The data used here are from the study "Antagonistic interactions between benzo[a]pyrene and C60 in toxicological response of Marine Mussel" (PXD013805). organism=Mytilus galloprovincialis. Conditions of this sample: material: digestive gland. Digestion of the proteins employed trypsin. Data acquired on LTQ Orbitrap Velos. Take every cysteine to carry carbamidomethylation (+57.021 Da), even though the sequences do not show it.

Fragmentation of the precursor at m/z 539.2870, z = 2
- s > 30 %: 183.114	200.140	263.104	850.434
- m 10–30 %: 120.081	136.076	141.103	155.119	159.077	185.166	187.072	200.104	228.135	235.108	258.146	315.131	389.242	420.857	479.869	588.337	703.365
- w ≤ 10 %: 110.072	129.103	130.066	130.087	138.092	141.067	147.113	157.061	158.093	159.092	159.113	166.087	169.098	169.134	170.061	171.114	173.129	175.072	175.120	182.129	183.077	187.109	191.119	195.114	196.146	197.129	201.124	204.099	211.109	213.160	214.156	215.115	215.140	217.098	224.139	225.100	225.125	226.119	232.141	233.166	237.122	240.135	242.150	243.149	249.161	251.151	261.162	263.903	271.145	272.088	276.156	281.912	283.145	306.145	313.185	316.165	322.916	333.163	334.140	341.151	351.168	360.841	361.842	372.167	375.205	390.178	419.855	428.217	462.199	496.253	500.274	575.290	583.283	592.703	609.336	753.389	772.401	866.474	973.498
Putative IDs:
1. NLFDAQLEK - confident
Chemical formula: C48H76N12O16
Calculated monoisotopic mass: 1076.5502 Da
Error: +8.6 ppm
Explained intensity: 39%
Bond coverage: 6 of 8
Source protein: Link domain-containing protein (MGAL_10B058414, A0A8B6BRW7)
Residues: 53-61
Protein's organism: Mytilus galloprovincialis
Observed mass: 1076.559 Da
Stretches of unproven order: N1-L2, A5-Q6
Annotation:
ion	m/z
imm F	120.08
y1-18	129.10
y1-17	130.09
y1	147.11
a2	200.14
b2-17	211.11
b2	228.14
y2-18	258.15
y2	276.16
int DAQ	315.13
int FDA	334.14
b3	375.21
y3	389.24
int DAQL	428.22
int FDAQ	462.20
y4-17	500.27
y5	588.34
y6	703.37
y7	850.43